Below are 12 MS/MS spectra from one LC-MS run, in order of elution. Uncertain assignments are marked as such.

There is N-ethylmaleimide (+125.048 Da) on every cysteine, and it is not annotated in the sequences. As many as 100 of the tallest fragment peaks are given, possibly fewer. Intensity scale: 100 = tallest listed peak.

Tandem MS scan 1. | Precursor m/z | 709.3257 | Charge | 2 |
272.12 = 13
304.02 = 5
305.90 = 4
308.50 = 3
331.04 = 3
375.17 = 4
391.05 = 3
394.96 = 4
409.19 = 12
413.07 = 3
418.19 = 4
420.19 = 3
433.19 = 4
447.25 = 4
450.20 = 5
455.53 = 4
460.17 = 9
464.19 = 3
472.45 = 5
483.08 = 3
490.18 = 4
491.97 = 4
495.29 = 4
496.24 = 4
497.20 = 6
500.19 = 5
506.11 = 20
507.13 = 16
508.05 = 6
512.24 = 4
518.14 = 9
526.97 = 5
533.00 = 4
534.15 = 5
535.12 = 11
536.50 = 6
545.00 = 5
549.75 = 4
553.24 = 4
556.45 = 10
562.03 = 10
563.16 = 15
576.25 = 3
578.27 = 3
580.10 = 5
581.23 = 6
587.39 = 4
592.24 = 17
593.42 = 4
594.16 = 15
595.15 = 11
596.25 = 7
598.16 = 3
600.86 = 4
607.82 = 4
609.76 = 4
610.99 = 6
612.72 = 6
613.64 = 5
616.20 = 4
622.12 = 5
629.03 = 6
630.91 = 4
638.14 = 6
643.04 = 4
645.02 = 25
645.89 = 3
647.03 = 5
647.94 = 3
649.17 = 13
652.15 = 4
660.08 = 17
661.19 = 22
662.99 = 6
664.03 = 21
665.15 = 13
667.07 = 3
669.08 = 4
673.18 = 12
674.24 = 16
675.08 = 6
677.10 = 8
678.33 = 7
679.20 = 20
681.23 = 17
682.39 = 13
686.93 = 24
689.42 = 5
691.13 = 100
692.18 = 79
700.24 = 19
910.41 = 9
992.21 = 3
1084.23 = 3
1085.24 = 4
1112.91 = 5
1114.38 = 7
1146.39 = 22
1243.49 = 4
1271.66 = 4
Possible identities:
1. SFASDNNSSVHPR, probability 95%
Modified residues: none | Calculated monoisotopic mass: 1416.6382 Da | Precursor error: -1.0 ppm | Intensity explained: 13% | Cleavages seen: 6 of 12 | Measured neutral mass: 1416.637 Da
Peak annotations: 272.12 = y2; 375.17 = b4-H2O; 409.19 = y3; 578.27 = y5-NH3; 592.24 = y11 2+; 594.16 = a6; 622.12 = b6; 700.24 = p-H2O 2+; 910.41 = y8; 1146.39 = b11; 1243.49 = b12

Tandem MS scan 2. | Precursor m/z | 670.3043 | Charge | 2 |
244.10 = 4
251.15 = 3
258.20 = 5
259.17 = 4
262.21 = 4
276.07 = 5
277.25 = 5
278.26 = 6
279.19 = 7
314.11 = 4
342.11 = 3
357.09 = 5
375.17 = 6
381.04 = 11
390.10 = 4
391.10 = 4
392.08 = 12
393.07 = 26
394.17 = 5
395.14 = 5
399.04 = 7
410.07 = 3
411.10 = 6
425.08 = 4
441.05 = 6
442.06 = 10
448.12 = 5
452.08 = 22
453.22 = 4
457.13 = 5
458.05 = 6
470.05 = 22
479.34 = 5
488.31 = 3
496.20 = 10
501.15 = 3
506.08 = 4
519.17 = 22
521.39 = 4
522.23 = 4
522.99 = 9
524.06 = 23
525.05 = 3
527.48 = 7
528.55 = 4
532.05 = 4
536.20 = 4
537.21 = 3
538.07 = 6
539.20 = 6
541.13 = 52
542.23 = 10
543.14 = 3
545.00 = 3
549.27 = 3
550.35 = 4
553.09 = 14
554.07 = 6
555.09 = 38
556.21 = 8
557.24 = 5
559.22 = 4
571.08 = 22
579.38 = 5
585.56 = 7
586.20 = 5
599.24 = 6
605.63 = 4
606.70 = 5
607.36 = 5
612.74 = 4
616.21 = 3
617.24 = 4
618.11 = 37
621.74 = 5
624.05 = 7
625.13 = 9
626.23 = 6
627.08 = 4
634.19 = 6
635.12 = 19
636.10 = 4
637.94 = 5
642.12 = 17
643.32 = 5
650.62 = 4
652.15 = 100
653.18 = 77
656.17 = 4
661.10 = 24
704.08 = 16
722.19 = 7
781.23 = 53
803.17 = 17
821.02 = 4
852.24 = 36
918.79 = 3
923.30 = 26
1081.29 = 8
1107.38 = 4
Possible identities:
1. EEGTAAYVEQDK, probability 98%
Modified residues: none | Calculated monoisotopic mass: 1338.5939 Da | Precursor error: +0.1 ppm | Intensity explained: 31% | Cleavages seen: 7 of 11 | Measured neutral mass: 1338.594 Da
Peak annotations: 390.10 = y3; 399.04 = b4-H2O; 470.05 = b5-H2O; 501.15 = y4-H2O; 519.17 = y4; 541.13 = y10 2+ or b6-H2O; 618.11 = y5; 661.10 = p-H2O 2+; 704.08 = b7-H2O; 722.19 = b7; 781.23 = y6; 803.17 = b8-H2O; 852.24 = y7; 923.30 = y8; 1081.29 = y10

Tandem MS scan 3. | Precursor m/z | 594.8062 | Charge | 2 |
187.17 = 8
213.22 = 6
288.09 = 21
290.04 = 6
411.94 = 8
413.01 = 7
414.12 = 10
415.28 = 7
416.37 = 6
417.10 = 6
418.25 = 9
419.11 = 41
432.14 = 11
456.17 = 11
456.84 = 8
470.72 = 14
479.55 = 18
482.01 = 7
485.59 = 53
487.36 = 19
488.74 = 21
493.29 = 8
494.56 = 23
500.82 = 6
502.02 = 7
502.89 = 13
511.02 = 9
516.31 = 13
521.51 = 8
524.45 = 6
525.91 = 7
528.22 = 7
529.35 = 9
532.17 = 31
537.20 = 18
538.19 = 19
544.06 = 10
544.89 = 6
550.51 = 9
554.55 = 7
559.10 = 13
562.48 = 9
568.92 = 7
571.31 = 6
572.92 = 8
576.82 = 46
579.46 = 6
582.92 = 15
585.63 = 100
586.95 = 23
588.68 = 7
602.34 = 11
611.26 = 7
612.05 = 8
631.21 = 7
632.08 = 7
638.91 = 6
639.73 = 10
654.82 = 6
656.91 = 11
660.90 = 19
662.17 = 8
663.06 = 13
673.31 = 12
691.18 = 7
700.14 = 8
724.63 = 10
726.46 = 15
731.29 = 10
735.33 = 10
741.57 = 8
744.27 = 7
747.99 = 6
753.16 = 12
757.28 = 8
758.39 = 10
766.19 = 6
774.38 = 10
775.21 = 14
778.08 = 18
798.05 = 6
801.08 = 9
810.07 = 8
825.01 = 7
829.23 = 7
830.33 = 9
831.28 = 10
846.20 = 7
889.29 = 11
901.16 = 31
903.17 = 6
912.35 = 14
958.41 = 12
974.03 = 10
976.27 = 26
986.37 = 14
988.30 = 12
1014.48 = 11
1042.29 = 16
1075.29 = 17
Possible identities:
1. IGENNEIMLR, probability 95%
Modified residues: none | Calculated monoisotopic mass: 1187.5969 Da | Precursor error: +0.8 ppm | Intensity explained: 26% | Cleavages seen: 6 of 9 | Measured neutral mass: 1187.598 Da
Peak annotations: 288.09 = y2; 414.12 = b4; 419.11 = y3; 511.02 = b5-NH3; 532.17 = y4; 538.19 = y9 2+; 585.63 = p-H2O 2+; 753.16 = b7-NH3; 775.21 = y6; 889.29 = y7; 901.16 = b8; 986.37 = a9; 1075.29 = y9

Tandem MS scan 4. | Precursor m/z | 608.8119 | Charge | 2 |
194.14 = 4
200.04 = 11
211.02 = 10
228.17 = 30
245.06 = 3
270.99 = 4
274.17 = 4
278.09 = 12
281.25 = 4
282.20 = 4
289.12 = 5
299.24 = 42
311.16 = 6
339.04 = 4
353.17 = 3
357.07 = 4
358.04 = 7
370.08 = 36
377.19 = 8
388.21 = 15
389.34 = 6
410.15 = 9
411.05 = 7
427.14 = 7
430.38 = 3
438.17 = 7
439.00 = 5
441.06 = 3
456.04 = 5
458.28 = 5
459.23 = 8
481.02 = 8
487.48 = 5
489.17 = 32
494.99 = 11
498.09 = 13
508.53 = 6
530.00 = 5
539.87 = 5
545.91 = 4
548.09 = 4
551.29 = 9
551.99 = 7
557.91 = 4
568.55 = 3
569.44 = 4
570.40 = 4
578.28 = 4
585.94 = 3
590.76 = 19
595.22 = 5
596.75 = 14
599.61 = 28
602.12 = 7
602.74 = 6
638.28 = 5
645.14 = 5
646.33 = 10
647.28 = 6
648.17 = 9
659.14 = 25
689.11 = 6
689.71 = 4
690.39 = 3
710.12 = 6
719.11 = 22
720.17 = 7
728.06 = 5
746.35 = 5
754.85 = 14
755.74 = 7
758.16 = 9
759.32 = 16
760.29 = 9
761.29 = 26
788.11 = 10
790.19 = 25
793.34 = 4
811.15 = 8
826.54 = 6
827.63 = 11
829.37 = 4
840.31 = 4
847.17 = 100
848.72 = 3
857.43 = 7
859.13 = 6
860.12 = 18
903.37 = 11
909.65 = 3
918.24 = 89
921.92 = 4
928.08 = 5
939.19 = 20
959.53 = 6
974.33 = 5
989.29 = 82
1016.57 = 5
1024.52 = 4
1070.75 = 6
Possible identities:
1. EALDEGLTNVR, probability 90%
Modified residues: none | Calculated monoisotopic mass: 1215.6095 Da | Precursor error: -0.2 ppm | Intensity explained: 15% | Cleavages seen: 7 of 10 | Measured neutral mass: 1215.609 Da
Peak annotations: 274.17 = y2; 370.08 = y3-H2O; 388.21 = y3; 489.17 = y4; 599.61 = p-H2O 2+; 659.14 = y6; 788.11 = y7; 829.37 = b8; 903.37 = y8; 1016.57 = y9

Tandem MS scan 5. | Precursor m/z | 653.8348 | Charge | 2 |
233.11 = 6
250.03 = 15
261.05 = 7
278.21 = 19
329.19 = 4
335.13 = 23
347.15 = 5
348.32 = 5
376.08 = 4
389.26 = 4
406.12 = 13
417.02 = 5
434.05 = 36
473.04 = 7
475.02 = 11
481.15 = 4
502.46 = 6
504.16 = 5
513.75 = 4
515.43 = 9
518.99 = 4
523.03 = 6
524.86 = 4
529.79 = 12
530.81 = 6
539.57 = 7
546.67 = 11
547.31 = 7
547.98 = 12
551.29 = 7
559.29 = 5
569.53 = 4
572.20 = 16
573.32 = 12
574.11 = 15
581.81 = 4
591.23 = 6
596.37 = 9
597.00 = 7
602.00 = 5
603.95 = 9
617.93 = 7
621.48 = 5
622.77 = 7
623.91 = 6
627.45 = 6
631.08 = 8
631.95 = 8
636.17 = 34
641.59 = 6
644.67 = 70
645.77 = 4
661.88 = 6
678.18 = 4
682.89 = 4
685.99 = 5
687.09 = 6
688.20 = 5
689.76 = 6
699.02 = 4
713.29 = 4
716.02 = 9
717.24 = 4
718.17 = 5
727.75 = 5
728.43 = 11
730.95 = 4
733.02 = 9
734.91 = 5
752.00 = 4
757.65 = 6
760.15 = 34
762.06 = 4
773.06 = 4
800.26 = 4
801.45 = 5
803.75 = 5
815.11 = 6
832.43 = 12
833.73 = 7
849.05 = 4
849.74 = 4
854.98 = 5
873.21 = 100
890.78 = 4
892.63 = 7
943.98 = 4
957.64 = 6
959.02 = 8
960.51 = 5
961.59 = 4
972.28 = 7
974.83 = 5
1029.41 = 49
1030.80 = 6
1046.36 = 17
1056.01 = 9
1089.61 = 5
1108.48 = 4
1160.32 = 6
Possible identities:
1. NYGVLDGIQEAK, probability 99%
Modified residues: none | Calculated monoisotopic mass: 1305.6565 Da | Precursor error: -1.1 ppm | Intensity explained: 43% | Cleavages seen: 7 of 11 | Measured neutral mass: 1305.655 Da
Peak annotations: 250.03 = a2; 261.05 = b2-NH3; 278.21 = b2; 335.13 = b3; 347.15 = y3; 406.12 = a4; 417.02 = b4-NH3; 434.05 = b4; 475.02 = y4; 515.43 = y10 2+; 644.67 = p-H2O 2+; 760.15 = y7; 832.43 = b8; 873.21 = y8; 1029.41 = y10; 1160.32 = b11

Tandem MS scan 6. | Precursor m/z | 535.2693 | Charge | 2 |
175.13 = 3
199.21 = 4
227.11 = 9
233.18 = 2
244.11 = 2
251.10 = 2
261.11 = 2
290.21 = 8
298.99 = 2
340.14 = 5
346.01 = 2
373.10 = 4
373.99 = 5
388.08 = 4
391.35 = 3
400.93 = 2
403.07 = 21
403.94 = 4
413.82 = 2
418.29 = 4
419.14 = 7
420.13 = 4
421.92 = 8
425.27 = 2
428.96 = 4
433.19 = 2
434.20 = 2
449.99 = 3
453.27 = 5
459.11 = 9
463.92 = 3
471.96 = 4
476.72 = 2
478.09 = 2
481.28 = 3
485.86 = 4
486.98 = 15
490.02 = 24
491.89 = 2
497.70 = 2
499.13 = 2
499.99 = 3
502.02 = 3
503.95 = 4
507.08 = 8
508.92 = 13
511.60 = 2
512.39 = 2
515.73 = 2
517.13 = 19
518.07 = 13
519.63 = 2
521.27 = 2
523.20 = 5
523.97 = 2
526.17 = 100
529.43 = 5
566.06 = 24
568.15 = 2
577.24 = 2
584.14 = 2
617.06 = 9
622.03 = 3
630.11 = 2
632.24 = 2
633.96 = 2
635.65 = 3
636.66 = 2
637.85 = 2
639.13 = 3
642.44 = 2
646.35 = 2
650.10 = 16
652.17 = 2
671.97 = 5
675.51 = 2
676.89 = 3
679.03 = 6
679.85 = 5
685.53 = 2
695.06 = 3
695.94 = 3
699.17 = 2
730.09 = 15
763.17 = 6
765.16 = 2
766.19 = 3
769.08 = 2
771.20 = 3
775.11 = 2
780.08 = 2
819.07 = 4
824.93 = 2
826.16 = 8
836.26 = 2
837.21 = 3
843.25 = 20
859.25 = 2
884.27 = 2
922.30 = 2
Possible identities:
1. QDFLYIDR, probability 80%
2. other, probability 20%
Measured neutral mass: 1068.524 Da
Peak annotations: 175.13 = y1; 290.21 = y2; 373.10 = b3-H2O; 373.99 = b3-NH3; 403.07 = y3; 403.94 = y3 isotope; 486.98 = b4-NH3; 503.95 = b4; 526.17 = p-H2O 2+; 566.06 = y4; 650.10 = b5-NH3; 763.17 = b6-NH3; 780.08 = b6; 826.16 = y6

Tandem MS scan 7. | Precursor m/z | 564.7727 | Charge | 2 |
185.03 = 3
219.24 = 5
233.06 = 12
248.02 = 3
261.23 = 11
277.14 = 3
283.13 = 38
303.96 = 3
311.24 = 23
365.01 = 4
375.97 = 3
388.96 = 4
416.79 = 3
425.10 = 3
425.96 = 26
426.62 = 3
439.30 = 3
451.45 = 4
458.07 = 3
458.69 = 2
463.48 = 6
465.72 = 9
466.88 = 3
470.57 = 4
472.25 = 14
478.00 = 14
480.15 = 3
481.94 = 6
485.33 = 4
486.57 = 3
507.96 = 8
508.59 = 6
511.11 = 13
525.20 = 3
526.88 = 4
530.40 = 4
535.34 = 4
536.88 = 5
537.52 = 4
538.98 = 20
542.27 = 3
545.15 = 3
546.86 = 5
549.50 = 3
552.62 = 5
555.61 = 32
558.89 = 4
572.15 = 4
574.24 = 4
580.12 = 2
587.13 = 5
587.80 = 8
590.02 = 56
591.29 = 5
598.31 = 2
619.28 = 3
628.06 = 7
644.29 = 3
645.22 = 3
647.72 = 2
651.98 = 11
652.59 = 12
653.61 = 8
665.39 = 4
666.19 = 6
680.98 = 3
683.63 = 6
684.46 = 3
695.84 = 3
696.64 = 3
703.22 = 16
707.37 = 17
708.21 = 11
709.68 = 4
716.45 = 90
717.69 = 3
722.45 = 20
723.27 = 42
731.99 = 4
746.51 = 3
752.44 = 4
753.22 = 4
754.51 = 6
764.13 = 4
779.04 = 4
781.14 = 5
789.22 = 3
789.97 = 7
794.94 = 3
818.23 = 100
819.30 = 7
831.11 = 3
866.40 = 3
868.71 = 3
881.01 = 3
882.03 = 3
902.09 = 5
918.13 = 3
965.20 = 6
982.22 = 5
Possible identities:
1. YFDLPQSMK, probability 75%
2. other, probability 25%
Measured neutral mass: 1127.531 Da
Peak annotations: 283.13 = a2; 311.24 = b2; 365.01 = y3; 425.96 = b3; 511.11 = a4; 538.98 = b4; 555.61 = p-H2O 2+; 572.15 = y5-H2O; 590.02 = y5; 703.22 = y6; 764.13 = b6; 818.23 = y7; 819.30 = y7 isotope; 982.22 = b8

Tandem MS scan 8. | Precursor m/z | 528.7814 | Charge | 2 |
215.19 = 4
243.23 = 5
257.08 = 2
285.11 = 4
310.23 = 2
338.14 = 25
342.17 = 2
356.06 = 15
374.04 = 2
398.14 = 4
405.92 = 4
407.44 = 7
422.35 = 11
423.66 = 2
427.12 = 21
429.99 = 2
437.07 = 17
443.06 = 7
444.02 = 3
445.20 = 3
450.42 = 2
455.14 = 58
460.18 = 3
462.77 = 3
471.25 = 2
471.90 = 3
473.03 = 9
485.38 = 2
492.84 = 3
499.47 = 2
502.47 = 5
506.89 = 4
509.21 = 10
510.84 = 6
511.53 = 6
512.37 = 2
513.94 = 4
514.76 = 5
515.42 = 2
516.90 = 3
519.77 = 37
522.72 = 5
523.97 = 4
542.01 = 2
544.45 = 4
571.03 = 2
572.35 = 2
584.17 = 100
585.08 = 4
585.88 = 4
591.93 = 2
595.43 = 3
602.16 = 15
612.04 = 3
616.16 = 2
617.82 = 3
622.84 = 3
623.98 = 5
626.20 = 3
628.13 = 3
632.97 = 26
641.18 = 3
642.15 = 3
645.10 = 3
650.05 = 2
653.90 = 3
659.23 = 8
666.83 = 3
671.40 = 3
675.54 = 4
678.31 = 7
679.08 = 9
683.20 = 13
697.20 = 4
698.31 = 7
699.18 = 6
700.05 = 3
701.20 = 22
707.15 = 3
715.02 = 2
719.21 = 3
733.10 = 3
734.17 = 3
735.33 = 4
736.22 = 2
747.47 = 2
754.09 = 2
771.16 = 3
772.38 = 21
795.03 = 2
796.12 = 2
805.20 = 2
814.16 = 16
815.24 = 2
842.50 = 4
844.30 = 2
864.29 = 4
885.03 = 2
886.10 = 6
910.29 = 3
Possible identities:
1. EIMVFVYR, probability 65%
2. other, probability 35%
Measured neutral mass: 1055.548 Da
Peak annotations: 338.14 = y2; 356.06 = b3-H2O; 374.04 = b3; 437.07 = y3; 455.14 = b4-H2O; 473.03 = b4; 519.77 = p-H2O 2+; 584.17 = y4; 585.08 = y4 isotope; 602.16 = b5-H2O; 683.20 = y5; 701.20 = b6-H2O; 719.21 = b6; 814.16 = y6; 815.24 = y6 isotope; 864.29 = b7-H2O; 910.29 = y7-NH3

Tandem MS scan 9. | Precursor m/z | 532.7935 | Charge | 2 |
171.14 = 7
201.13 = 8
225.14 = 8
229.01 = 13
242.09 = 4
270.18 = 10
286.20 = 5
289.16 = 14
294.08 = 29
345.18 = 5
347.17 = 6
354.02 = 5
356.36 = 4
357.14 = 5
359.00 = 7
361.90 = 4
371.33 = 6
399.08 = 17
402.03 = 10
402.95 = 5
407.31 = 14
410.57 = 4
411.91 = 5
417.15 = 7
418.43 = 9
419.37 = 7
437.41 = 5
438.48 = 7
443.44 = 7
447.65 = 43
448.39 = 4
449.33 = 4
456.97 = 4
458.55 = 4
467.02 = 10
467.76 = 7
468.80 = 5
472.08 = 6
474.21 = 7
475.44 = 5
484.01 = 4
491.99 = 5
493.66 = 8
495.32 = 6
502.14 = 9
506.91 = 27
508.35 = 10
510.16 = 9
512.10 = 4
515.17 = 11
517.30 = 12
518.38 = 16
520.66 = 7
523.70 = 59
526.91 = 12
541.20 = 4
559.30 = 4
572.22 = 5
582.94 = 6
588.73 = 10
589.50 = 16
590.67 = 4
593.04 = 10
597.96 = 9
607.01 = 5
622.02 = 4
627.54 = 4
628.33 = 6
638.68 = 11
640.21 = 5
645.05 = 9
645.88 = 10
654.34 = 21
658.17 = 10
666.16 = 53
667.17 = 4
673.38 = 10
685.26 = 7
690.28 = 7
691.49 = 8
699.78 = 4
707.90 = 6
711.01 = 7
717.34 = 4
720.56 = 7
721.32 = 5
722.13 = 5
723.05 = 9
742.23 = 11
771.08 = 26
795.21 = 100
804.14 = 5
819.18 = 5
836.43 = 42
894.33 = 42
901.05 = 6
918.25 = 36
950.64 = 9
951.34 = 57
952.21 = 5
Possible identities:
1. IGVEMQIFK, probability 90%
Modified residues: none | Calculated monoisotopic mass: 1063.5736 Da | Precursor error: -1.1 ppm | Intensity explained: 45% | Cleavages seen: 7 of 8 | Measured neutral mass: 1063.572 Da
Peak annotations: 242.09 = a3; 270.18 = b3; 294.08 = y2; 399.08 = b4; 407.31 = y3; 447.65 = y7 2+; 512.10 = b5-H2O; 523.70 = p-H2O 2+; 640.21 = b6-H2O; 658.17 = b6; 666.16 = y5; 667.17 = y5 isotope; 771.08 = b7; 795.21 = y6; 894.33 = y7; 918.25 = b8; 951.34 = y8; 952.21 = y8 isotope

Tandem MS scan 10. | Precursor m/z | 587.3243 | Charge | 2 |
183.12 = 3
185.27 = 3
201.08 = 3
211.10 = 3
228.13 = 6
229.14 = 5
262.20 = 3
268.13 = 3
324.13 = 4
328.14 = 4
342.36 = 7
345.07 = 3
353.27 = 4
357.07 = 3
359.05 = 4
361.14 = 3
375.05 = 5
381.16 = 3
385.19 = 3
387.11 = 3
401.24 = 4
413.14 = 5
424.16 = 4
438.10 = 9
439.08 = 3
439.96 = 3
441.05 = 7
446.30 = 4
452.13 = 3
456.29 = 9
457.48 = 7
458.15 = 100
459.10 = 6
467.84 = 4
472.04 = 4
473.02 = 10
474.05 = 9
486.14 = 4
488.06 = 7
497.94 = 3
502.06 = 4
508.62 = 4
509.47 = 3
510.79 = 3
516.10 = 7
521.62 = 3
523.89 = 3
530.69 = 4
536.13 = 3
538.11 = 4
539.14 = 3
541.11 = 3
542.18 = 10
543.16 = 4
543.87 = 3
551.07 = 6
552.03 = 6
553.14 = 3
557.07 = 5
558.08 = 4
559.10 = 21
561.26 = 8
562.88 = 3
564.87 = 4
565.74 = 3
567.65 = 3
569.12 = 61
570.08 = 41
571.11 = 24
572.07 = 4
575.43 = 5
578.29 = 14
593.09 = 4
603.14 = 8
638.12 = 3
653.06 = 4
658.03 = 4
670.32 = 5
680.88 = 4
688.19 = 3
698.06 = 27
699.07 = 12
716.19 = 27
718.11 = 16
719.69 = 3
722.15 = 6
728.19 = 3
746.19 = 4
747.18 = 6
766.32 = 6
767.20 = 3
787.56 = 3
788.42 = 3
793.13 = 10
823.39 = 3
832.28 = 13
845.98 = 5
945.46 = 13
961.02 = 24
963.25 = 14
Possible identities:
1. EVLNFIPWR, probability 95%
Modified residues: none | Calculated monoisotopic mass: 1172.6342 Da | Precursor error: -0.2 ppm | Intensity explained: 35% | Cleavages seen: 6 of 8 | Measured neutral mass: 1172.634 Da
Peak annotations: 324.13 = b3-H2O; 361.14 = y2; 438.10 = b4-H2O; 456.29 = b4; 458.15 = y3; 459.10 = y3 isotope; 473.02 = y7 2+; 578.29 = p-H2O 2+; 603.14 = b5; 698.06 = b6-H2O; 699.07 = b6-H2O isotope; 716.19 = b6; 718.11 = y5; 832.28 = y6; 945.46 = y7

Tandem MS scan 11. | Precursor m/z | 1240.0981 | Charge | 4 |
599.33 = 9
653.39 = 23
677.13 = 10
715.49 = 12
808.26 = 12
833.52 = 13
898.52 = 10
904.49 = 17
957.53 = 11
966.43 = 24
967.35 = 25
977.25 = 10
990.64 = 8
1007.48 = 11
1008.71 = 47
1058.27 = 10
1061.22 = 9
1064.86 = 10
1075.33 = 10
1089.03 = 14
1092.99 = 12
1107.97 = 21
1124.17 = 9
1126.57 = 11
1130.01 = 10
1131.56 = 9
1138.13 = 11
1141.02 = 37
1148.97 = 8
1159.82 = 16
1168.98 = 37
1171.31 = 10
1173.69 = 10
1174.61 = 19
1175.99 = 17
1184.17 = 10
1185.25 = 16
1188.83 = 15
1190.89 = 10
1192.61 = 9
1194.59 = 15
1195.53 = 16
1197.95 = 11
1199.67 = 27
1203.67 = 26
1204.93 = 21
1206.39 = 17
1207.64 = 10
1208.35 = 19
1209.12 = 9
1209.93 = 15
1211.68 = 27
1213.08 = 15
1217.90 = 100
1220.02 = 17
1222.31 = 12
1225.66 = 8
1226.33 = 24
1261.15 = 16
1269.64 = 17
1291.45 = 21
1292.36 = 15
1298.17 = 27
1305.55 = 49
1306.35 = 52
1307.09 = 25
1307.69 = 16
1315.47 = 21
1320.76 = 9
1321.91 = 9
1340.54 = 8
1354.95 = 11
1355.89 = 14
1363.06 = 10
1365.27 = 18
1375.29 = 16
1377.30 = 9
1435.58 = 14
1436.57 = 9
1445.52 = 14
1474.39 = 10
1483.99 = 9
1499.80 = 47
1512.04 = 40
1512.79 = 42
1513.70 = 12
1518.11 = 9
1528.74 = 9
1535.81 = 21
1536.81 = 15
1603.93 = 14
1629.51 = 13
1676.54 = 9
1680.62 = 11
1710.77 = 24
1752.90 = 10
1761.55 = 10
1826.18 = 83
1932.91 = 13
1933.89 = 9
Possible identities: unidentified
Measured neutral mass: 4956.363 Da

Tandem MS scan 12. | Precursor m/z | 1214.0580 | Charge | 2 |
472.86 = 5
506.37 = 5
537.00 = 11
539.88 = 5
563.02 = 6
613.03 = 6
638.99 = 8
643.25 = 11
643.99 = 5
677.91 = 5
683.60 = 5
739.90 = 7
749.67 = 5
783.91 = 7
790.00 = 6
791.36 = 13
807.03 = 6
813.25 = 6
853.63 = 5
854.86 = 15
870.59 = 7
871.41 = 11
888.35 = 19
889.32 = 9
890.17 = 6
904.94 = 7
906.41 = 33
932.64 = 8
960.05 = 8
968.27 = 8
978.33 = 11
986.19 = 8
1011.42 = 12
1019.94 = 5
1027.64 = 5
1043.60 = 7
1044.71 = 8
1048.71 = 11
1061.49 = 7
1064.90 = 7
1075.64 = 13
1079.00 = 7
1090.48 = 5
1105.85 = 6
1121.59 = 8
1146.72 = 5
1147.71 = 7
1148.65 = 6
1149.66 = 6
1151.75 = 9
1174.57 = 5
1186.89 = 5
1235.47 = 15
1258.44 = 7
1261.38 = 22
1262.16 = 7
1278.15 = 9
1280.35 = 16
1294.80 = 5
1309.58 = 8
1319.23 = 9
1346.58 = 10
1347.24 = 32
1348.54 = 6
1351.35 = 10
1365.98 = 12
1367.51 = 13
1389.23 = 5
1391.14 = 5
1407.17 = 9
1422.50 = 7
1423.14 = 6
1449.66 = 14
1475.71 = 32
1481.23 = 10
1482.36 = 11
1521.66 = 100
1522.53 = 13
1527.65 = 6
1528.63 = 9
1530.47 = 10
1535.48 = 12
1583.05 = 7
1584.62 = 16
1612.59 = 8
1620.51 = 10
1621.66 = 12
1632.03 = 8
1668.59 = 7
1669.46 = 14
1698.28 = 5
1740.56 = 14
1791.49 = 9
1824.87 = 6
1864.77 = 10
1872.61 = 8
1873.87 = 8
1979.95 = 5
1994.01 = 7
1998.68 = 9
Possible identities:
1. TDILDEAGYTIDDLTDIDWDK, probability 90%
Modified residues: none | Calculated monoisotopic mass: 2426.1013 Da | Precursor error: +0.1 ppm | Intensity explained: 14% | Cleavages seen: 11 of 20 | Measured neutral mass: 2426.101 Da
Peak annotations: 563.02 = y4; 791.36 = y6; 978.33 = b9; 1061.49 = b10-H2O; 1174.57 = b11-H2O; 1235.47 = y10; 1348.54 = y11; 1422.50 = b13; 1449.66 = y12; 1535.48 = b14; 1612.59 = y13; 1669.46 = y14; 1740.56 = y15; 1864.77 = b17; 1979.95 = b18

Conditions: Digestion: trypsin. The spectra come from Orbitrap Fusion Lumos, and fragmentation was by CID. The fragment scans are low resolution (about ±0.5 m/z).